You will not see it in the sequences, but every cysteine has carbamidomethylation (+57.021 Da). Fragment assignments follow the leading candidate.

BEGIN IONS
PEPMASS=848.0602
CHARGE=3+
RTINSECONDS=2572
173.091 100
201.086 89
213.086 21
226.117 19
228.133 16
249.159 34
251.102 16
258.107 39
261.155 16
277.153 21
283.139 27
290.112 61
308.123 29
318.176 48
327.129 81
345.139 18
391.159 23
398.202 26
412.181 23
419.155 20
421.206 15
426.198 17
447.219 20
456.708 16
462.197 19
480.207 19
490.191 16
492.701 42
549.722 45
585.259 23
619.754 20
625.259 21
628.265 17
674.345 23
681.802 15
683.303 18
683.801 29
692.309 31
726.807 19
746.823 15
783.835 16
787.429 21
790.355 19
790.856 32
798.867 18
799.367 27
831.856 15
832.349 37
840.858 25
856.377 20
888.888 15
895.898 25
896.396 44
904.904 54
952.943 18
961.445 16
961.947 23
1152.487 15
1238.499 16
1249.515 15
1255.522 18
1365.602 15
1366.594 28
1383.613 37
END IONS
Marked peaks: no assignments
Candidate: unassigned

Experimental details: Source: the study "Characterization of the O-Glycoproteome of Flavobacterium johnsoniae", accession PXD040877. Origin (species): Flavobacterium johnsoniae UW101. Sample conditions: strain: UW101; material: soluble fraction; extract: SDS-PAGE gel bands, trypsin digest. Proteins were cut into peptides with trypsin. The spectra were recorded on Orbitrap Fusion Lumos.